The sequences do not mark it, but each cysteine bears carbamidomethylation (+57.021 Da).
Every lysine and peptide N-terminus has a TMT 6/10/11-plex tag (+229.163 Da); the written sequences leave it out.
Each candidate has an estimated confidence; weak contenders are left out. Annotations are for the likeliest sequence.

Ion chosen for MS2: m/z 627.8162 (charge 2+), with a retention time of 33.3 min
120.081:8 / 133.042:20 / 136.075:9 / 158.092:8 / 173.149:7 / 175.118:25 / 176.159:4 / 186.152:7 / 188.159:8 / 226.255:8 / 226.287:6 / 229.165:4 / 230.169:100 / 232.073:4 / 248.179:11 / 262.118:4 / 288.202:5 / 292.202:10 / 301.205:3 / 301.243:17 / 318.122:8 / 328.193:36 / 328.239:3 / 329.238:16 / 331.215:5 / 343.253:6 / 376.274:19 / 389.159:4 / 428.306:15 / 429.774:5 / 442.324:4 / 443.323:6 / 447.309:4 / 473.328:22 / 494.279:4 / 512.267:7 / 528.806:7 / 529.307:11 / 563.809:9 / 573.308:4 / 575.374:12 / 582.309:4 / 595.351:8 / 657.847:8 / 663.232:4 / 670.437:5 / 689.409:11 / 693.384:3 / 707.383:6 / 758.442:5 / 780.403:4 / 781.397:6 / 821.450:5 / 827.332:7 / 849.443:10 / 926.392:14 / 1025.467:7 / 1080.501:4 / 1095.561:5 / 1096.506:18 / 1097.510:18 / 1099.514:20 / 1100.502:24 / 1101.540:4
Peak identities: cleaved tag 230.17, y1+ 175.12, immonium C(cam) 133.04, a1+ 301.24, b1+ 329.24, b2+ 428.31, y7+ 926.39, b3+ 575.37, b4+ 689.41, b5+ 849.44, y2-NH3+ 318.12, immonium F 120.08, y1-NH3+ 158.09, y6+ 827.33, a5+ 821.45, y5-NH3+ 663.23, y3-NH3+ 389.16
Call: VVFNCACR [99%]
PTMs: only the fixed ones; Formula: C50[13C]4H88N15[15N]O14S2; Error: -2.7 ppm; Intensity explained: 42%; Observed mass: 1253.618 Da

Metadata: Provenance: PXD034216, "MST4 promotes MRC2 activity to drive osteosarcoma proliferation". Material from Homo sapiens was analysed. Sample conditions: strain: SaOS-2; material: osteosarcoma cells; tmt mix: MST4 overexpression and empty vector control, three replicates each. The protease here was trypsin. Tandem mass spectra were obtained on Orbitrap Fusion by means of HCD fragmentation.